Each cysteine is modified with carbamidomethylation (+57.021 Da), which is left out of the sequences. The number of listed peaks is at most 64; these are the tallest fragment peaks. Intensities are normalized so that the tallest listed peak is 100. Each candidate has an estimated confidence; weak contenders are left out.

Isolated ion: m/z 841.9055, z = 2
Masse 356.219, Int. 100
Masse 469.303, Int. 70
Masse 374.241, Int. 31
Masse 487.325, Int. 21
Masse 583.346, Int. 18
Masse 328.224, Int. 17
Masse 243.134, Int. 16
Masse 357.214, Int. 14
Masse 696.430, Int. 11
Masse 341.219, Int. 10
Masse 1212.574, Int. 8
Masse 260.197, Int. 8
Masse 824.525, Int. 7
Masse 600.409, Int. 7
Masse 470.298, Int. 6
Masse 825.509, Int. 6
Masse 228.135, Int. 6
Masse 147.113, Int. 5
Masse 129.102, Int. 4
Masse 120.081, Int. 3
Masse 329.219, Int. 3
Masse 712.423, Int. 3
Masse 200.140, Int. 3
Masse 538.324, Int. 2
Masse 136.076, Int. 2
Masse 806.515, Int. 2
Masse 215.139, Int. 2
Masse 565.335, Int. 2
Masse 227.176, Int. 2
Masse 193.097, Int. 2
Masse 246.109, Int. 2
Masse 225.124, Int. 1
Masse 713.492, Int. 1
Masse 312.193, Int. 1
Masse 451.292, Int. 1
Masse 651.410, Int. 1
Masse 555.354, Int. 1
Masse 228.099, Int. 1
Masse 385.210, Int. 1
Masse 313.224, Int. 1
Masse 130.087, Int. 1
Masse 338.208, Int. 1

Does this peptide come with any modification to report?
Yes: acetylation on the N-terminus, phosphorylation on Y9 and phosphorylation on Y10.

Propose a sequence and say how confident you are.
* [+42.0106]-ISLNLLIQY[+79.9663]Y[+79.9663]LK	near certain

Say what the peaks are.
y1-H2O (129.102); y1-NH3 (130.087); Imm-Y (136.076); y1 (147.113); int LN-CO (200.140); a2 (215.139); b2-H2O (225.124); int LL (227.176); int LN (228.135); b2 (243.134); y2 (260.197); a3 (328.224); b3-H2O (338.208); int LNL (341.219); b3 (356.219); a5 (555.354); b5-H2O (565.335); b5 (583.346); b6 (696.430)

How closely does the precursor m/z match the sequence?
m/z (calc) = 841.9139; error = -10.0 ppm.

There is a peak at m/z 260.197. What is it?
The signal at m/z 260.197 corresponds to y2, namely the last 2 residues (LK), charge 1+.

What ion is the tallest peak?
m/z 356.219 is due to b3, that is, the first 3 residues (ISL), charge 1+.